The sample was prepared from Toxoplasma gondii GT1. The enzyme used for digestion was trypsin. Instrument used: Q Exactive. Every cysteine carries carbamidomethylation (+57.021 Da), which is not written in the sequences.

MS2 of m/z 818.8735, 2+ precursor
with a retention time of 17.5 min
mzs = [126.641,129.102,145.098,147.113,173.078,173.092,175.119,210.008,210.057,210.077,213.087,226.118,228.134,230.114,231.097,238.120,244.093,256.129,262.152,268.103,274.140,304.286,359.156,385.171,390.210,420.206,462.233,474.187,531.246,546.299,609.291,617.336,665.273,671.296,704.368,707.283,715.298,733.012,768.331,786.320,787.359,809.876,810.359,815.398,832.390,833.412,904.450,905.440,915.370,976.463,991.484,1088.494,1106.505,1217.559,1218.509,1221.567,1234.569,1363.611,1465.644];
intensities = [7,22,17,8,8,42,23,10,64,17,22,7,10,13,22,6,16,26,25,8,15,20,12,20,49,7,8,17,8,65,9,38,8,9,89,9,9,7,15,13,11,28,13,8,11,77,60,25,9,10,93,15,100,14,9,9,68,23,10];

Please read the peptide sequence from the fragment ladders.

The precursor ion (m/z 818.8735, charge 2+) has a neutral mass of 1635.732 Da.

The y series goes from the C-terminus, and its starting value is water plus a proton (19.018):
y1 175.119: +156.101 = R
y2 262.152: +87.033 = S
y3 390.210: +128.058 = Q
y 546.299: +156.089 = possibly R, or G + V
y 617.336: +71.037 = A
y 704.368: +87.032 = S
y 833.412: +129.044 = E
y 904.450: +71.038 = A
y 991.484: +87.034 = S
y 1106.505: +115.021 = D
y 1234.569: +128.064 = Q
y 1363.611: +129.042 = E
Mass difference, last y ion to MH+: 273.13 = possibly C(+57.02) + L/I, or S + W

b ions in order from the N-terminus, measured from a proton (1.007):
b2 173.092: +172.085 = possibly A + T
b3 274.140: +101.048 = T
b5 531.246: +257.106 = possibly A + W, or E + Q

These singly charged ions give only part of the sequence: [172.085]TEQDSAESA[156.089]QSR.

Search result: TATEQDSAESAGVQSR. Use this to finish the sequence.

TA accounts for the 172.085 gap (calc. 172.085).
GV accounts for the 156.089 gap (calc. 156.090).
The peptide's calculated mass is 1635.734 Da.

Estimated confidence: 0.99
Peaks accounted for: 145.098 = a2, 173.092 = b2, 175.119 = y1, 213.087 = int(TE-18), 228.134 = int(VQ), 231.097 = int(TE), 244.093 = int(QD), 256.129 = b3-18, 262.152 = y2, 274.140 = b3, 359.156 = int(TEQ), 385.171 = b4-18, 390.210 = y3, 474.187 = int(TEQD), 531.246 = b5, 546.299 = y5, 617.336 = y6, 704.368 = y7, 715.298 = b7-18, 786.320 = b8-18, 809.876 = prec-18(2+), 810.359 = prec-17(2+), 815.398 = y8-18, 833.412 = y8, 904.450 = y9, 915.370 = b9-18, 991.484 = y10, 1088.494 = y11-18, 1106.505 = y11, 1234.569 = y12, 1363.611 = y13